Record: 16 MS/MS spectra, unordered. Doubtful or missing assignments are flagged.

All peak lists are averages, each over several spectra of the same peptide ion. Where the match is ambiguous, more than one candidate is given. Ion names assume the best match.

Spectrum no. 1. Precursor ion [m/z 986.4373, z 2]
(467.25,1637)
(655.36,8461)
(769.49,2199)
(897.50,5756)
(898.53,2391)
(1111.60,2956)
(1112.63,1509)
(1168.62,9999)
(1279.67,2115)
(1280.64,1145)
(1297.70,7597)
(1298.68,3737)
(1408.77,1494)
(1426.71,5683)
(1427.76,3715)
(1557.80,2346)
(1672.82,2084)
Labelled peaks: 1168.62 y(10), 655.36 y(5), 1297.70 y(11), 897.50 y(7), 1426.71 y(12), 1298.68 y(11) 13C, 1427.76 y(12) 13C, 1111.60 y(9), 898.53 y(7) 13C, 1557.80 y(13), 1279.67 y(11)-H2O, 1672.82 y(14), 467.25 y(3), 1112.63 y(9) 13C, 1408.77 y(12)-H2O
Best hit: EGIDMEEGTLEIGMEYR
Confidence: very strong

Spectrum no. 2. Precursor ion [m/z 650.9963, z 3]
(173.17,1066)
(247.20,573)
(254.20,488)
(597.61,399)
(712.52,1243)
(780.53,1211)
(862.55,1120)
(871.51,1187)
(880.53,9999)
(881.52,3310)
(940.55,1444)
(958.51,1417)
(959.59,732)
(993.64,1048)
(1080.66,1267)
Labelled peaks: 880.53 y(8), 881.52 y(8) 13C, 940.55 b(8)-H2O, 958.51 b(8), 1080.66 y(10), 871.51 b(7), 862.55 y(8)-H2O, 993.64 y(9), 959.59 b(8) 13C
Best hit: DHVVFLC[+57.0215]SLGYTEAAIR
Confidence: weak

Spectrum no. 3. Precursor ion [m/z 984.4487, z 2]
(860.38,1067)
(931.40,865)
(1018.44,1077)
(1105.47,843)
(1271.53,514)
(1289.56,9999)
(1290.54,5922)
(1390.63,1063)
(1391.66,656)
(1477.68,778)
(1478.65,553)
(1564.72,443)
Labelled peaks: 1289.56 y(14), 1290.54 y(14) 13C, 1018.44 y(11), 860.38 y(9), 1390.63 y(15), 931.40 y(10), 1105.47 y(12), 1477.68 y(16), 1391.66 y(15) 13C, 1478.65 y(16) 13C, 1271.53 y(14)-H2O, 1564.72 y(17)
Best hit: AASSSSSTPSSSASEAAAAGQR
Confidence: strong

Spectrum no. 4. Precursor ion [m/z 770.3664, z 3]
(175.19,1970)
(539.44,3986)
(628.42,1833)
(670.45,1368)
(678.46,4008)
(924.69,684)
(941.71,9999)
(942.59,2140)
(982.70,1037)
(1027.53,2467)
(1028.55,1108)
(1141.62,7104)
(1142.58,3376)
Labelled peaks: 941.71 y(16)^2, 1141.62 y(9), 678.46 y(5), 1142.58 y(9) 13C, 1027.53 y(8), 175.19 y(1), 1028.55 y(8) 13C
Best hit: AAWVAGQYAHINFSDQNNFR
Confidence: strong

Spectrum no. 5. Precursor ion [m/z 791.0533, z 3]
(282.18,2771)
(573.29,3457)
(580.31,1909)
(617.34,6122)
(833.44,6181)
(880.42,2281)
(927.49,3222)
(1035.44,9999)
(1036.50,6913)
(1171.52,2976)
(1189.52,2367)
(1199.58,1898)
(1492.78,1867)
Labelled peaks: 1035.44 y(9), 833.44 y(7), 617.34 y(5), 927.49 y(15)-H2O^2, 1171.52 b(10)-H2O, 282.18 b(3)-H2O, 1189.52 b(10), 1492.78 y(12)
Best hit: EAVSIIHEYFFSDDTTEVIR
Confidence: strong

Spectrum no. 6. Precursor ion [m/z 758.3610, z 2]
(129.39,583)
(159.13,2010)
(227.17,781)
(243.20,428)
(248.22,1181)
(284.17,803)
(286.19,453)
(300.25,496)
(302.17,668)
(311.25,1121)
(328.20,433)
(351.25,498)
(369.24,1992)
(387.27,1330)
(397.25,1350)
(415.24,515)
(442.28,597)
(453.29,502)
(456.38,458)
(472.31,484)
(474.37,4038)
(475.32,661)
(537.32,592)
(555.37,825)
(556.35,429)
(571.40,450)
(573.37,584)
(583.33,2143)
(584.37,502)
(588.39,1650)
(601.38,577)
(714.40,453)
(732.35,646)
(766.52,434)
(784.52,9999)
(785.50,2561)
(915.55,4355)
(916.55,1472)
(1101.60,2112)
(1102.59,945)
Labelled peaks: 784.52 y(7), 915.55 y(8), 474.37 y(4), 785.50 y(7) 13C, 583.33 b(5)-H2O, 1101.60 y(9), 159.13 W immonium, 588.39 y(5), 916.55 y(8) 13C, 397.25 b(4)-H2O, 387.27 a(4), 248.22 y(2), 1102.59 y(9) 13C, 284.17 b(3)-H2O, 227.17 b(2)-H2O, 302.17 b(3), 475.32 y(4) 13C, 732.35 b(6), 573.37 a(5), 601.38 b(5), 415.24 b(4), 456.38 y(4)-H2O, 714.40 b(6)-H2O, 571.40 y(5)-NH3, 766.52 y(7)-H2O
Best hit: EN[+0.9840]GLWMPVNPETK
Confidence: very strong

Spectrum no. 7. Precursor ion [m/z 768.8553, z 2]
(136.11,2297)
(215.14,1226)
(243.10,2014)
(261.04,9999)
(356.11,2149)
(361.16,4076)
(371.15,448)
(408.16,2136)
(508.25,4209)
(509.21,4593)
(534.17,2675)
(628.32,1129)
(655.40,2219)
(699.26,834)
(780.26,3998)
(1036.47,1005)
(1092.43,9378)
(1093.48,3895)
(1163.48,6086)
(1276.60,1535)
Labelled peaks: 261.04 b(2), 1092.43 y(10), 1163.48 y(11), 509.21 y(9)-H2O^2, 780.26 y(6), 1093.48 y(10) 13C, 534.17 y(4), 356.11 b(3)-H2O, 243.10 b(2)-H2O, 1276.60 y(12)
Best hit: EMLAGAALMDEETR
Confidence: strong

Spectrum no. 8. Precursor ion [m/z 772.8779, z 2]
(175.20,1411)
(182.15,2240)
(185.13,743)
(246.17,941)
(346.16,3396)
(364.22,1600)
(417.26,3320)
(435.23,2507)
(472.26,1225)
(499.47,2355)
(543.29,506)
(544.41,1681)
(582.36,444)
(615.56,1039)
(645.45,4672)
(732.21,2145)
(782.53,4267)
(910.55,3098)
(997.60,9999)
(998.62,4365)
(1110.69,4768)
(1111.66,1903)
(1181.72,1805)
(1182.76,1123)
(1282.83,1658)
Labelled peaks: 997.60 y(10), 1110.69 y(11), 645.45 y(6), 998.62 y(10) 13C, 782.53 y(7), 346.16 b(3)-H2O, 417.26 b(4)-H2O, 910.55 y(9), 435.23 b(4), 499.47 y(10)^2, 1111.66 y(11) 13C, 1181.72 y(12), 544.41 y(5), 1282.83 y(13), 364.22 b(3), 175.20 y(1), 1182.76 y(12) 13C, 246.17 y(2), 582.36 y(12)-H2O^2
Best hit: DM[+15.9949]TALSGAHTIGQAR
Confidence: very strong

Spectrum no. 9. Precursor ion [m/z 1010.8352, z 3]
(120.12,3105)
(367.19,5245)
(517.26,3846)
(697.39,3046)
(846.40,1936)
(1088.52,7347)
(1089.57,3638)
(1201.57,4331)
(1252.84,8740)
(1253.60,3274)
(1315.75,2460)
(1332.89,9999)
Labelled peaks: 1332.89 y(25)^2, 1252.84 y(24)^2, 1088.52 y(11), 367.19 b(4), 1201.57 y(12), 517.26 y(5), 1089.57 y(11) 13C, 697.39 b(7)
Best hit: APVVC[+57.0215]GISSLGYDHMEILGNTLGEIAGEK
Confidence: weak

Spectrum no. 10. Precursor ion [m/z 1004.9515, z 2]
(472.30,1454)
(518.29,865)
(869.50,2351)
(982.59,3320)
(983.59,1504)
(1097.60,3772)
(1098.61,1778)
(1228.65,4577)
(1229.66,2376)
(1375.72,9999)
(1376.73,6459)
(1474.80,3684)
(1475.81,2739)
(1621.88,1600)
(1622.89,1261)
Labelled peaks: 1375.72 y(11), 1376.73 y(11) 13C, 1228.65 y(10), 1097.60 y(9), 1474.80 y(12), 982.59 y(8), 1475.81 y(12) 13C, 1229.66 y(10) 13C, 869.50 y(7), 1098.61 y(9) 13C, 1621.88 y(13), 983.59 y(8) 13C, 1622.89 y(13) 13C, 518.29 b(5)-NH3
Best hit: DGSQFVFMDLTTFEESR
Confidence: strong

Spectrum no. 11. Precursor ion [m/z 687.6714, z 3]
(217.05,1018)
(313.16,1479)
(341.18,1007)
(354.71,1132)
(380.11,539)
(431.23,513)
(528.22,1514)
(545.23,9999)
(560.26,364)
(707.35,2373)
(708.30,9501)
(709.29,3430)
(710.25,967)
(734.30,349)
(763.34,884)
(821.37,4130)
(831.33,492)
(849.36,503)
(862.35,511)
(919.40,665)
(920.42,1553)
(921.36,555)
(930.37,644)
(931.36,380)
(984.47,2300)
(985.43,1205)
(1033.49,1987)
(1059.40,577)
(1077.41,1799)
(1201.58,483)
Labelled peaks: 545.23 y(4), 708.30 y(5), 821.37 y(6), 709.29 y(5) 13C, 984.47 y(7), 1077.41 b(9), 920.42 a(8), 528.22 y(4)-NH3, 985.43 y(7) 13C, 354.71 y(5)^2, 930.37 b(8)-H2O, 1059.40 b(9)-H2O, 734.30 a(6)
Best hit: DLKEEFVSEYIYPC[+57.0215]LR
Confidence: strong

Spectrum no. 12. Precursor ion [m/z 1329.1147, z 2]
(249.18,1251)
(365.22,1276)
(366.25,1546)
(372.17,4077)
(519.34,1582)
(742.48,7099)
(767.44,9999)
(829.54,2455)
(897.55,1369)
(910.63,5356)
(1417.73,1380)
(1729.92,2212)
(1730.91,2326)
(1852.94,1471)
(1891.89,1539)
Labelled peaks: 767.44 y(7), 742.48 b(6), 910.63 b(8)-H2O, 372.17 b(3), 829.54 b(7), 1730.91 y(16) 13C, 1729.92 y(16), 365.22 y(3)
Best hit: AYHEQLSVAEITNSAFEPSSMM[+15.9949]AK
Confidence: moderate
Also possible: AYHEQLSVAEITNSAFEPSSM[+15.9949]MAK (very weak)

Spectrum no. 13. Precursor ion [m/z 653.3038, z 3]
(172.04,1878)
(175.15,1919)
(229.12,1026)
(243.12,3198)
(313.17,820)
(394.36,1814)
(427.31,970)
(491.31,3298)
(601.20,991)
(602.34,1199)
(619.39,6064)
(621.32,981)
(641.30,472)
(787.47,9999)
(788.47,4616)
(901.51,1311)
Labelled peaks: 787.47 y(7), 619.39 y(5), 788.47 y(7) 13C, 491.31 y(4), 175.15 y(1), 394.36 y(7)^2, 901.51 y(8), 602.34 y(5)-NH3, 229.12 y(2)-NH3, 427.31 b(5), 641.30 a(7)
Best hit: AINGALEC[+57.0215]GGNNPAQMNAR
Confidence: strong

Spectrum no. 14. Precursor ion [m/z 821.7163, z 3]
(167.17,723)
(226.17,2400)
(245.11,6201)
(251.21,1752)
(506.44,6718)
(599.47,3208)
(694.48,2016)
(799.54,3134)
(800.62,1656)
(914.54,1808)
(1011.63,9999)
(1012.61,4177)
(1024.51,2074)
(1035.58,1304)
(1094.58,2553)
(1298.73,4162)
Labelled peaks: 1011.63 y(9), 506.44 y(9)^2, 245.11 b(2), 1012.61 y(9) 13C, 1298.73 y(12), 599.47 y(5) or y(11)^2, 799.54 y(7), 1024.51 a(10), 694.48 y(6)-H2O, 914.54 y(8), 800.62 y(7) 13C, 1035.58 b(10)-NH3
Best hit: DENPPDDPATITGEPDSIAMLHK
Confidence: strong

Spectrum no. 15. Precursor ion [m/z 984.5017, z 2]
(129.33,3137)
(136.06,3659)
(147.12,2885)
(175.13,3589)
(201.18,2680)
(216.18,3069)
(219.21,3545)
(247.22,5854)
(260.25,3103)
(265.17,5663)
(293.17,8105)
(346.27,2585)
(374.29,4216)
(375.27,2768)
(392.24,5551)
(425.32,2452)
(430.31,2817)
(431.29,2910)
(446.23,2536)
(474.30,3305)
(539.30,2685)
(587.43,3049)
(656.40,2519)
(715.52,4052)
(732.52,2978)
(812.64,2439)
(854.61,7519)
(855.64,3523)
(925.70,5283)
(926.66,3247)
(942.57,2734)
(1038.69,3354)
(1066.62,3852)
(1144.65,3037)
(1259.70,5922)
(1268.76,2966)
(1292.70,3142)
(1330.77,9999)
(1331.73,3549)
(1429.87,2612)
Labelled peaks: 1330.77 y(13), 293.17 b(2), 1259.70 y(12), 265.17 a(2), 392.24 b(3), 374.29 b(3)-H2O, 715.52 y(7), 136.06 Y immonium, 1331.73 y(13) 13C, 474.30 y(4), 260.25 y(2), 587.43 y(5), 1144.65 y(11), 147.12 y(1), 375.27 y(3), 942.57 y(9), 539.30 b(4), 1429.87 y(14)
Best hit: EYVFVAN[+0.9840]SDNLGAIVDIK
Confidence: very strong

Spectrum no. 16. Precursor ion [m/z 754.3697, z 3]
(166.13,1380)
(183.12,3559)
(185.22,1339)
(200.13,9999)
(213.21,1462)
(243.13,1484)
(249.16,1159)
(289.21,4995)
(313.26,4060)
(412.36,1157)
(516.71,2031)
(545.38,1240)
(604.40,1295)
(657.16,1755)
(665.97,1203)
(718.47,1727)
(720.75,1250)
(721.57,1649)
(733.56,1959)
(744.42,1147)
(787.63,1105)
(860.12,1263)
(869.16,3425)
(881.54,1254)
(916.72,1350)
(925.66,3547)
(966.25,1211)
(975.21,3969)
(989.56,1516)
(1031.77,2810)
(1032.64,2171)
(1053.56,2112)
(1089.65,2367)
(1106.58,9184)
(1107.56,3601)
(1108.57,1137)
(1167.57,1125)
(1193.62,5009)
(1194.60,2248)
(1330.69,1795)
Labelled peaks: 200.13 b(2), 1106.58 y(9), 1193.62 y(10), 289.21 y(2), 313.26 b(3), 975.21 y(16)^2, 1107.56 y(9) 13C, 183.12 b(2)-NH3, 925.66 y(15)^2, 869.16 y(14)^2, 1031.77 y(17)^2, 1194.60 y(10) 13C, 1330.69 y(11), 718.47 y(6), 916.72 y(15)-H2O^2, 604.40 y(5), 860.12 y(14)-H2O^2, 881.54 y(7), 966.25 y(16)-H2O^2, 665.97 y(11)^2, 412.36 b(4), 787.63 y(13)^2
Best hit: AQIVIYDQHSPQYNSLDNR
Confidence: very strong

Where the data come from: The sample derives from Zea mays. Fragment ions were generated by HCD. Fragment tolerance: 0.5 m/z.